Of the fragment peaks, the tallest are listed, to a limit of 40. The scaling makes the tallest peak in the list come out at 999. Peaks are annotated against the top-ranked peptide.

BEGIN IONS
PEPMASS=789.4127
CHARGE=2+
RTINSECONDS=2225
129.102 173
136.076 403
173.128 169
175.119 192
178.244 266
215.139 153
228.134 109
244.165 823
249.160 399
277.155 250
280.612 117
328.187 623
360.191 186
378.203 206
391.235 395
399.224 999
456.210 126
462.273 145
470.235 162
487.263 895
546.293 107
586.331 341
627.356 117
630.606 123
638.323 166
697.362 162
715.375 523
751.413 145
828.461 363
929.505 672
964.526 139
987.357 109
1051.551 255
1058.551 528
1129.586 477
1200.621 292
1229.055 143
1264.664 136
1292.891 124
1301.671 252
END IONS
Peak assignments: 175.119 = y1, 487.263 = y4, 586.331 = y5, 715.375 = y6, 828.461 = y7, 929.505 = y8, 1058.551 = y9, 1129.586 = y10, 1200.621 = y11, 1301.671 = y12, 277.155 = b2, 378.203 = b3, 470.235 = y4-NH3, 697.362 = y6-H2O, 360.191 = b3-H2O, 249.160 = a2, 215.139 = internal LT, 136.076 = immonium Y
Rank 1: YLTAAETIEVPQSR - 0.99
Modified residues: none | Monoisotopic mass: 1576.8097 Da | Precursor error: +0.7 ppm | Matched intensity: 54% | Backbone bonds with an ion: 10 of 13 | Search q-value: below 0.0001 | Measured neutral mass: 1576.811 Da

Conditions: Organism of origin: Prevotella intermedia ATCC 25611 = DSM 20706. The sample: strain: ATCC 25611; medium: brain-heart infusion and tryptic soy broth with hemin, vitamin K and cysteine; time: 24 h growth. Proteolysis: trypsin. Instrument: Orbitrap Fusion Lumos.